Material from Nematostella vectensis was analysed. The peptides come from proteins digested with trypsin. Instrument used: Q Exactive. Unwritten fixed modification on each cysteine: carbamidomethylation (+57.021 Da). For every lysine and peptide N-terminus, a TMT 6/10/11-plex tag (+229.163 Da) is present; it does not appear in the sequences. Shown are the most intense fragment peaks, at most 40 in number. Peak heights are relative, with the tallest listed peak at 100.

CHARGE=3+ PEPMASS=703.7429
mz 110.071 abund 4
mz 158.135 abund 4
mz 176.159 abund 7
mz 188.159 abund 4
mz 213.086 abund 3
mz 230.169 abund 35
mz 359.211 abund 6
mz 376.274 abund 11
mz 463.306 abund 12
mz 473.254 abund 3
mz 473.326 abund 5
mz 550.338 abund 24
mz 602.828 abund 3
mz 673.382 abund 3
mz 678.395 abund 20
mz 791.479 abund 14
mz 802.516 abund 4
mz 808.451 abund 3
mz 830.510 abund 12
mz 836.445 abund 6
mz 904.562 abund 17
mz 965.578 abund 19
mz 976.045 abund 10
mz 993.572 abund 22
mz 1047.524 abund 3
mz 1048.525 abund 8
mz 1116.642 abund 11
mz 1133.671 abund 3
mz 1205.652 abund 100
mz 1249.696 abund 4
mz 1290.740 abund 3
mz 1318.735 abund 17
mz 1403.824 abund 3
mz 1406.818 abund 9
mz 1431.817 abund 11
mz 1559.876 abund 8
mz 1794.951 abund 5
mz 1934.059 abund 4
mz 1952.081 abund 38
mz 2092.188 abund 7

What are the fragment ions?
376.27 y(1) +K, 463.31 y(2) +S, 550.34 y(3) +S, 678.40 y(4) +Q, 791.48 y(5) +L, 904.56 y(6) +I, 1116.64 y(8) +PD, 359.21 b(1) +E, 473.25 b(2) +N, 830.51 b(3) +K, 993.57 b(4) +Y, 1205.65 b(6) +PD, 1318.74 b(7) +I, 1431.82 b(8) +L, 1559.88 b(9) +Q, 802.52 a(3), 965.58 a(4), 1290.74 a(7), 1403.82 a(8), 213.09 int(PD), 230.17 cleaved tag

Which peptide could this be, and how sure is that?
ENKYPDILQSSK, high

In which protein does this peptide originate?
Three-domain arginine kinase (I0FXI8), residues 29 to 40.

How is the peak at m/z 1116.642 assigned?
m/z 1116.642 is assigned as y(8), that is, the last 8 residues (PDILQSSK), charge 1+.

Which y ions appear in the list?
y1, y2, y3, y4, y5, y6 and y8.